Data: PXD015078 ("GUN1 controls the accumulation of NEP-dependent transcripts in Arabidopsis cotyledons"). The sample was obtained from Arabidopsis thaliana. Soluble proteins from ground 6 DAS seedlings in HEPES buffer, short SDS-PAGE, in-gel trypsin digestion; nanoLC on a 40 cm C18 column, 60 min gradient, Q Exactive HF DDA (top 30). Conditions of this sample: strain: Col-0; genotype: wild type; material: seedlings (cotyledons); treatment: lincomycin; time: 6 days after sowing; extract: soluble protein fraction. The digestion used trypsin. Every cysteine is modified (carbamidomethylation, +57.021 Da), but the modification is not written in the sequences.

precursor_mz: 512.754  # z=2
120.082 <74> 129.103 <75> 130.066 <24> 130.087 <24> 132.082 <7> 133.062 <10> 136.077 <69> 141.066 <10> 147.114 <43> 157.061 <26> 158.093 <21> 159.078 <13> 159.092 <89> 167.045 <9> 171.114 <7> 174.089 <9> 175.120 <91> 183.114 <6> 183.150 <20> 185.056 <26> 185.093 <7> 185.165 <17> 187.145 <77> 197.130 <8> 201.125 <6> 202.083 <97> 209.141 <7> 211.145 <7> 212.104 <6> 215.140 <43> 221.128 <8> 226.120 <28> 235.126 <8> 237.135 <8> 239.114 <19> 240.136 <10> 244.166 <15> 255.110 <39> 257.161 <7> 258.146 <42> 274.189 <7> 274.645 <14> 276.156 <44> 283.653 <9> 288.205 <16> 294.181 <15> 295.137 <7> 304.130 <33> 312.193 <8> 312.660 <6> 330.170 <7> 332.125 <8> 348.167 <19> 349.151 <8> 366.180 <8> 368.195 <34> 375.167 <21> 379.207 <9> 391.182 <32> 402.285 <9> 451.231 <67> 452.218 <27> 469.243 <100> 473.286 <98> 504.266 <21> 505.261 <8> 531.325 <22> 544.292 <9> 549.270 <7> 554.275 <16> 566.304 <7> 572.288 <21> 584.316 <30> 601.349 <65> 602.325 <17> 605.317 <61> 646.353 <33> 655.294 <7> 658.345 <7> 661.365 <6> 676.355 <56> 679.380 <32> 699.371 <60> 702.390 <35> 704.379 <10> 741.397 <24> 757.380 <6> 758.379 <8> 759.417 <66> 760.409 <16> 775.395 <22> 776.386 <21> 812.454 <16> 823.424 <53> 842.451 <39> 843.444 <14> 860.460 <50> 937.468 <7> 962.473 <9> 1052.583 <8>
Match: SNFATLDEK (0.99)
Molecular formula: C44H69N11O17
Monoisotopic mass: 1023.4873 Da
Intensity explained: 30%
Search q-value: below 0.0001
Order not fixed by the main ion series: none
Peak labels:
120.082 → immonium F
129.103 → y1-H2O
130.087 → y1-NH3
147.114 → y1
174.089 → a2
185.056 → b2-NH3
202.083 → b2
258.146 → y2-H2O
276.156 → y2
330.170 → y6-NH3(2+)
332.125 → b3-NH3
349.151 → b3
391.182 → y3
469.243 → y8(2+)
504.266 → y4
605.317 → y5
658.345 → y6-H2O
676.355 → y6
823.424 → y7
937.468 → y8